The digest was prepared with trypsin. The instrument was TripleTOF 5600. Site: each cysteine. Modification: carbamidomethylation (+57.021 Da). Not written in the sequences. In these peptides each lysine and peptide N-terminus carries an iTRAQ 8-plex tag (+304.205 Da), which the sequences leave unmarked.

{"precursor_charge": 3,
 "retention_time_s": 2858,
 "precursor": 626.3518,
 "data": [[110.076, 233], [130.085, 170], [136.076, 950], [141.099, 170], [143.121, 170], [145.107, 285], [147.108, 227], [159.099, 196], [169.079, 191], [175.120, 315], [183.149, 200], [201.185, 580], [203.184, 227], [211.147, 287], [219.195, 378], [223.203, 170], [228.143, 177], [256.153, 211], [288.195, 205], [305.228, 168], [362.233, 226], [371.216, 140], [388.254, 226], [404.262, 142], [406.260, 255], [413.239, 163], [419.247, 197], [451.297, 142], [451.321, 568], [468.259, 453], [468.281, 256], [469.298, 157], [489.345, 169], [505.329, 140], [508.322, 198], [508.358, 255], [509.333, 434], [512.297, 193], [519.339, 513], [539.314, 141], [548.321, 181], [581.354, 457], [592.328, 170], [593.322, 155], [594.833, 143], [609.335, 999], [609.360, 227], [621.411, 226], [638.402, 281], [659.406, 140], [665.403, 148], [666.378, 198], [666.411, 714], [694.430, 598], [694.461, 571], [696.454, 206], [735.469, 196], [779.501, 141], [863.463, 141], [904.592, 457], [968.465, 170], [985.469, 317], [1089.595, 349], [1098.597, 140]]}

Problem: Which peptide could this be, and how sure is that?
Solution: TLFIINFDPVHTR [firm]

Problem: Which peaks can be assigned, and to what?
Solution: 609.335 = y5 | 666.411 = b3 | 519.339 = b2 | 985.469 = y8 | 175.120 = y1 | 406.260 = b1 | 512.297 = y4 | 592.328 = y5-NH3 | 968.465 = y8-NH3 | 779.501 = b4

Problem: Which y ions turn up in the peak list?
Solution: y1, y4, y5 and y8.